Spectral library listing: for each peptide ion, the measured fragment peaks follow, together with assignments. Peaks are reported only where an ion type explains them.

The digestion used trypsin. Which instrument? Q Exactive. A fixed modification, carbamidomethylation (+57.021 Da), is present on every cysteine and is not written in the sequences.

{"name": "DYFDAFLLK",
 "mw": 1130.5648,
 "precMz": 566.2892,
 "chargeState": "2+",
 "peaks": [[84.081, 4, "imm(K-NH3)"], [86.097, 30, "imm(L/I)"], [120.081, 36, "imm(F)"], [129.102, 6, "y1-H2O+"], [130.088, 3, "y1-NH3+"], [136.076, 29, "imm(Y)"], [147.113, 6, "y1+"], [251.103, 100, "a2+"], [260.197, 3, "y2+"], [279.098, 15, "b2+"], [332.196, 4, "internal AFL"], [334.139, 13, "internal FDA"], [373.280, 3, "y3+"], [447.223, 6, "internal DAFL"], [591.387, 11, "y5+"], [706.414, 17, "y6+"], [853.489, 18, "y7+"]]}
Confidence: confident